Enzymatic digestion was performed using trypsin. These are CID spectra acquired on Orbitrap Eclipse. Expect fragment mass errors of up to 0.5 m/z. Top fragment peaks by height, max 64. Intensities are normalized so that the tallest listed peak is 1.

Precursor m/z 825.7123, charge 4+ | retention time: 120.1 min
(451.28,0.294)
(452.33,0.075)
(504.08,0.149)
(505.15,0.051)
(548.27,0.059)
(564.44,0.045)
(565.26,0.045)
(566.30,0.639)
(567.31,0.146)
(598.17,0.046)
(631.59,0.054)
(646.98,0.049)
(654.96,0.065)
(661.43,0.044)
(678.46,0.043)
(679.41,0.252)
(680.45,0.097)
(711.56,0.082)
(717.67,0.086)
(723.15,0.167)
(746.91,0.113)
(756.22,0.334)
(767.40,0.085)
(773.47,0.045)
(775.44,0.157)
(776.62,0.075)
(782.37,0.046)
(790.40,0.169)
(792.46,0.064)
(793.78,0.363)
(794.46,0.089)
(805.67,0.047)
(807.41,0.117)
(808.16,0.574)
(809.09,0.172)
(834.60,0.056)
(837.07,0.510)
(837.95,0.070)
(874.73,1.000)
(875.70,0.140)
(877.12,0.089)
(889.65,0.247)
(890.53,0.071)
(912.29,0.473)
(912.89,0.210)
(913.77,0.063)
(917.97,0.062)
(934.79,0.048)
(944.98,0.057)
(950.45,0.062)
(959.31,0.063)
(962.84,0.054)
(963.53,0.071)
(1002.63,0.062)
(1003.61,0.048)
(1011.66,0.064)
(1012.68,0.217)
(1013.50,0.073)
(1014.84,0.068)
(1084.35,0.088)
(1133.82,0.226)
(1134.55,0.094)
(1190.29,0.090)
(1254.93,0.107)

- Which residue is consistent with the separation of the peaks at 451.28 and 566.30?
  The residue mass of aspartate (D) is 115.03, which matches the gap of 115.02.

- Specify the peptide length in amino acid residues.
  A total of 20 residues.

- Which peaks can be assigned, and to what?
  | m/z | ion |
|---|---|
| 451.28 | y1+ |
| 566.30 | y2+ |
| 679.41 | y3+ |
| 792.46 | y4+ |
| 654.96 | b6++ |
| 711.56 | b7++ |
| 889.65 | b10++ |
| 1084.35 | b13++ |
| 1190.29 | b15++ |
| 1254.93 | b16++ |
| 548.27 | y2-H2O+ |
| 661.43 | y3-H2O+ |
| 775.44 | b8++ or y4-NH3+ |
| 1133.82 | y7+ or b14++ |
| 452.33 | y1+ iso1 |
| 567.31 | y2+ iso1 |
| 680.45 | y3+ iso1 |

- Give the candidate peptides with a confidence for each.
  (tmtpro)-EK(tmtpro)IEAELQDIC(cam)NDVLELLDK(tmtpro) 99%

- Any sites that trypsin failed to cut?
  No cut occurred after K2, so the count is 1.